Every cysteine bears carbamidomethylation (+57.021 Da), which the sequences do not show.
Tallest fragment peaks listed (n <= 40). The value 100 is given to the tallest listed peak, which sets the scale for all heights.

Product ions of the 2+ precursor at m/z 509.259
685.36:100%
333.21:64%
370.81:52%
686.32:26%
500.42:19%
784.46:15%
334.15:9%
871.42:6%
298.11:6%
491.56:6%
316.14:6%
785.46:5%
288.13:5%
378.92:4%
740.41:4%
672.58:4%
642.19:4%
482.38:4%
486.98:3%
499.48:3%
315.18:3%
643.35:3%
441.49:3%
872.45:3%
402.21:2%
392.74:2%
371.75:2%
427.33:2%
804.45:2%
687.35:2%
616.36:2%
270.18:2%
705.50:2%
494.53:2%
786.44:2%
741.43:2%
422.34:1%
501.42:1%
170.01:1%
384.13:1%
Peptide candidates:
1. SSARPADWK, high, 95%
Mods: none | Chemical formula: C44H68N14O14 | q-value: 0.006 | Observed mass: 1016.503 Da | Residues whose order the peaks leave open: S1-R4, P5-D7
Peak assignments:
- b7, 685.36
- y2, 333.21
- b7 iso1, 686.32
- parent-18(2+), 500.42
- b8, 871.42
- y2-17, 316.14
- b5-17, 482.38
- y2-18, 315.18
- b8 iso1, 872.45
- b4, 402.21

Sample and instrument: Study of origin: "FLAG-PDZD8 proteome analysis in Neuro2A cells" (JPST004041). This one is from Mus musculus. Conditions of this sample: strain: Neuro2A; material: cells; extract: anti-FLAG immunoprecipitate, SDS-PAGE. Protein cleavage by trypsin. Instrument for these spectra: LTQ Orbitrap. Expect fragment mass errors of up to 0.5 m/z.